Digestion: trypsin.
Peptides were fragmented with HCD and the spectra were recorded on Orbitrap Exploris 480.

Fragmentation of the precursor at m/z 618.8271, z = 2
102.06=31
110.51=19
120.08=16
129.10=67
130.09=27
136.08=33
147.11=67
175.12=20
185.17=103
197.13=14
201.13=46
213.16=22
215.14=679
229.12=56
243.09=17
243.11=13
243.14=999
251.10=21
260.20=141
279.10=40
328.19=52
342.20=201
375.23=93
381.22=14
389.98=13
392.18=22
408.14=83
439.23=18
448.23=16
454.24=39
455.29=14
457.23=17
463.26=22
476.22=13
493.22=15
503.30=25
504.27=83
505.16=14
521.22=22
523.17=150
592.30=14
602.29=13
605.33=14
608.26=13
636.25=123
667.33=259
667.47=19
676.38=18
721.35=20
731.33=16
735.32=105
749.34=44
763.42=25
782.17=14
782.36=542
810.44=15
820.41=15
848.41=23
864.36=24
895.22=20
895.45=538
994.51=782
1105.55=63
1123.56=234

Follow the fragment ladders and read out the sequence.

Since the precursor at m/z 618.8271 has charge 2+, its neutral mass is 1235.640 Da.

The y ladder begins at 19.018 (water plus a proton) and is read from the C-terminus:
y1 147.11: +128.09 = K
y2 260.20: +113.09 = L/I
y3 375.23: +115.03 = D
y4 504.27: +129.04 = E
y5 667.33: +163.06 = Y
y6 782.36: +115.03 = D
y7 895.45: +113.09 = L/I
y8 994.51: +99.06 = V
y9 1123.56: +129.05 = E
MH+ - last y ion: 113.09 = L/I

Start at 1.007 (a proton) and follow the b series from the N-terminus:
b2 243.14: +242.13 = a gap consistent with E + L/I, or K + N
b3 342.20: +99.06 = V
b4 455.29: +113.09 = L/I

Spectrum assigned to IEVIDYEDIK (calc. 1235.629 Da). The mass differences alone cannot distinguish L from I.

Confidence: 0.99
Interpreted peaks: 102.06 -> immonium E | 129.10 -> y1-H2O | 130.09 -> y1-NH3 | 136.08 -> immonium Y | 147.11 -> y1 | 185.17 -> internal VI-CO | 201.13 -> internal EV-CO | 213.16 -> internal VI | 215.14 -> a2 | 229.12 -> internal EV | 243.14 -> b2 | 251.10 -> internal DY-CO | 260.20 -> y2 | 279.10 -> internal DY | 328.19 -> internal VID | 342.20 -> b3 | 375.23 -> y3 | 408.14 -> internal DYE | 439.23 -> y7-H2O++ | 448.23 -> y7++ | 455.29 -> b4 | 457.23 -> internal EVID | 504.27 -> y4 | 521.22 -> internal IDYE | 523.17 -> internal DYED | 667.33 -> y5 | 782.36 -> y6 | 895.45 -> y7 | 994.51 -> y8 | 1105.55 -> y9-H2O | 1123.56 -> y9